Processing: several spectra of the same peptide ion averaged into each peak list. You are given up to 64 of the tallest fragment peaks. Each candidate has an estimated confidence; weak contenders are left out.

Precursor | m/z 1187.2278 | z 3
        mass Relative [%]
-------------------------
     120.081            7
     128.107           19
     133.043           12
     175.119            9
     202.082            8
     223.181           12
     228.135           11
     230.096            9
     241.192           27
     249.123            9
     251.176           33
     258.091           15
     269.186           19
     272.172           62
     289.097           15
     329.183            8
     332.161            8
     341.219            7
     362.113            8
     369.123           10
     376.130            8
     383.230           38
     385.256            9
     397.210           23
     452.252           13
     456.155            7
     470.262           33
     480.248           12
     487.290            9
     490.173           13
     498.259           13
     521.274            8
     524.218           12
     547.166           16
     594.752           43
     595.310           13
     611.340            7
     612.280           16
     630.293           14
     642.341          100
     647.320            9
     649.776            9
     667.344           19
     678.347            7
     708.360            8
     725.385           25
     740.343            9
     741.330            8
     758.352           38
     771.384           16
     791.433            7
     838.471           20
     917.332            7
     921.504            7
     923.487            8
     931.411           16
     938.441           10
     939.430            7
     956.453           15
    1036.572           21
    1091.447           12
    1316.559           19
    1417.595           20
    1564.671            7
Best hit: (+42.01)-LLNSC(+57.02)QPTPGLETLNLTTFTQPC(+57.02)C(+57.02)EPC(+57.02)LPR
Estimated confidence: 99%
Modified residues: acetylation on the N-terminus, carbamidomethylation on C5, carbamidomethylation on C23, carbamidomethylation on C24 and carbamidomethylation on C27 | Bonds covered: 17 of 29 | Residues the ladder does not order: L1-L2, P7-T8, P9-T18, P26-C27
Matched peaks: y(5) 642.341 | y(2) 272.172 | y(9)++ 594.752 | b(6) 758.352 | b(3) 383.230 | b(4) 470.262 | b(2)-H2O 251.176 | a(2) 241.192 | int. PGLE 397.210 | y(11) 1417.595 | y(10) 1316.559 | b(2) 269.186 | a(1) 128.107 | y(6) 771.384 | int. PC(+57.02)C(+57.02)E 547.166 | y(7) 931.411 | b(5)-H2O 612.280 | int. C(+57.02)Q 289.097 | b(8) 956.453 | int. PC(+57.02) 258.091 | b(5) 630.293 | b(4)-H2O 452.252 | int. PGLET 498.259 | int. NSC(+57.02)Q 490.173 | int. PTPGLE 595.310 | immonium C(cam) 133.043 | y(8) 1091.447 | int. LN 228.135 | b(8)-H2O 938.441 | y(1) 175.119 | b(6)-H2O 740.343 | y(10)-H2O++ 649.776 | y(3) 385.256 | int. TF 249.123 | int. PC(+57.02)-CO 230.096 | int. TLN 329.183 | int. SC(+57.02)Q 376.130 | b(6)-NH3 741.330 | int. NSC(+57.02) 362.113 | int. NS 202.082 | int. PGLETL 611.340 | int. LNL 341.219 | immonium F 120.081 | y(12) 1564.671 | b(8)-NH3 939.430

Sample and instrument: organism=Homo sapiens. Method used for fragmentation: HCD.